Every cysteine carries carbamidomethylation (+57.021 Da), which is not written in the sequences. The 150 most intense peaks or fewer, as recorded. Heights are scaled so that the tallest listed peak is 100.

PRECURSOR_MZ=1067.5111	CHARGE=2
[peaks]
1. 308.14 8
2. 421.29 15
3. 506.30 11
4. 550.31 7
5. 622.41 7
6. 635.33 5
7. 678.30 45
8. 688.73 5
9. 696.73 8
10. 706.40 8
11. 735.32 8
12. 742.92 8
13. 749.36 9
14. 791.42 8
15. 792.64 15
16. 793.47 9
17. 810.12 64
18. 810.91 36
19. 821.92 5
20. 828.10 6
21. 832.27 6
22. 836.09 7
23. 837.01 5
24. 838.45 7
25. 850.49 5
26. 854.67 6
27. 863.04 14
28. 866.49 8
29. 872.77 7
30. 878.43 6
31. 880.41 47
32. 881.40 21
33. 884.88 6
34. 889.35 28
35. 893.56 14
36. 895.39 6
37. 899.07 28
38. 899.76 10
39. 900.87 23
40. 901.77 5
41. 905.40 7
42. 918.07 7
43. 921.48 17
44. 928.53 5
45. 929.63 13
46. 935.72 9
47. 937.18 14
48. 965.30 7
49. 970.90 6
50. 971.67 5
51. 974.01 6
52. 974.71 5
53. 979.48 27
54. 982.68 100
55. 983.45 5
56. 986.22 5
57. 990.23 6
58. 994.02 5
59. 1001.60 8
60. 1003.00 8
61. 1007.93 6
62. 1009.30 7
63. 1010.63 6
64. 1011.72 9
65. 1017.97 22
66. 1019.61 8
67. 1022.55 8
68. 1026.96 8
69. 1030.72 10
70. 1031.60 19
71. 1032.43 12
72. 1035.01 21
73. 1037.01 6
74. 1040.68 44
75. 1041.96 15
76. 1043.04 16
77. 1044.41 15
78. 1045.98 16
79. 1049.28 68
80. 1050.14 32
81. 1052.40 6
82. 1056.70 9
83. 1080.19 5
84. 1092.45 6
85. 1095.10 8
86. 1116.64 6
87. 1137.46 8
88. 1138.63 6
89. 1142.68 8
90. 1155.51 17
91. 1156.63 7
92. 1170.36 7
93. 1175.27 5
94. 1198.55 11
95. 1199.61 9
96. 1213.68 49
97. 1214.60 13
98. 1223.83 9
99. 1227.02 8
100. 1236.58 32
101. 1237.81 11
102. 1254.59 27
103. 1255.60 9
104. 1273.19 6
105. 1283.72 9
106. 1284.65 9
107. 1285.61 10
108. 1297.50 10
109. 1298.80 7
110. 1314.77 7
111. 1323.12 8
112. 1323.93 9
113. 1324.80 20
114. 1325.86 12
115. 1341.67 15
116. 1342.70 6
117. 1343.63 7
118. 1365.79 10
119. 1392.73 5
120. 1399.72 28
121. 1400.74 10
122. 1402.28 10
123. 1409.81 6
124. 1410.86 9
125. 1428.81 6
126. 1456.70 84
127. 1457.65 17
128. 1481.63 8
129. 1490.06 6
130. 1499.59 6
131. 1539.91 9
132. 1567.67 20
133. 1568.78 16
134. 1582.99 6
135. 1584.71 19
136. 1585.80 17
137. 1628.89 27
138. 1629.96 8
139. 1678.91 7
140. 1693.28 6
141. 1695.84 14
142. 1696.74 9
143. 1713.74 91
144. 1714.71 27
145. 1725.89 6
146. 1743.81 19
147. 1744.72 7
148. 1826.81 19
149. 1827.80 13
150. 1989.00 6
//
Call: VAHIEQGGEFSVSSAEDMLK 99%
Modifications: none | Elemental formula: C91H144N24O33S | Calculated mass: 2133.0048 Da | Mass error: +1.3 ppm | Intensity explained: 46% | Bonds covered: 15 of 19 | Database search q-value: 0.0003
Annotation: y18++ 982.68, y16 1713.74, y14 1456.70, y11 1213.68, y8 880.41, b6 678.30, b12-H2O 1236.58, y13 1399.72, b16 1628.89, b12 1254.59, y16 13C 1714.71, y9 979.48, y19++ 1017.97, y8 13C 881.40, y15-NH3 1567.67, y15 1584.71, b17 1743.81, y17 1826.81, b9 921.48, y15 13C 1585.80, b11 1155.51, y14 13C 1457.65, y15-NH3 13C 1568.78, b13 1341.67, b4 421.29, y11 13C 1214.60, y17 13C 1827.80, y4 506.30, y13 13C 1400.74, b12 13C 1255.60, b15-H2O 1481.63, y6 706.40, b3 308.14, b7 735.32, b16 13C 1629.96, b11-H2O 1137.46, b17 13C 1744.72, b5 550.31, b11 13C 1156.63, b14 1428.81, b17-H2O 1725.89, b15 1499.59, y5 635.33

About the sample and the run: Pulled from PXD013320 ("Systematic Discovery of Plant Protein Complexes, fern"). Organism: Ceratopteris richardii. Digestion enzyme: trypsin. Instrument | Orbitrap Fusion. The fragment scans are low resolution (about ±0.5 m/z).